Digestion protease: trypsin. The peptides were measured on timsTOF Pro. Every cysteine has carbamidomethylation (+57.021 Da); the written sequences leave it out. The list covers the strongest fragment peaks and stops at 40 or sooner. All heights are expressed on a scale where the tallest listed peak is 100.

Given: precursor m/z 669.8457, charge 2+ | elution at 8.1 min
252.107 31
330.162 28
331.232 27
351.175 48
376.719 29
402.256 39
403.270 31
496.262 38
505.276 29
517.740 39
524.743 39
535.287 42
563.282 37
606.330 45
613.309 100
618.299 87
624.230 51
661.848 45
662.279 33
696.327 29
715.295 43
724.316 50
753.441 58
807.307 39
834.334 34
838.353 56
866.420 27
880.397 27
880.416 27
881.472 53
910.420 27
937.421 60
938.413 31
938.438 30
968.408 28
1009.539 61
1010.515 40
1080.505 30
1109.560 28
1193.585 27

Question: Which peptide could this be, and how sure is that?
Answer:
1. ITDQEHNVAALK (confident)

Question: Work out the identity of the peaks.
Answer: 613.31: y11++, 1009.54: y9+, 937.42: b8+, 838.35: b7+, 881.47: y8+, 724.32: b6+, 351.18: HNV internal, 496.26: y9-H2O++, 696.33: a6+, 376.72: y7++, 505.28: y9++, 330.16: b3+, 331.23: y3+

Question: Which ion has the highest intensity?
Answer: m/z 613.309 corresponds to y11++, i.e. the last 11 residues (TDQEHNVAALK), charge 2+.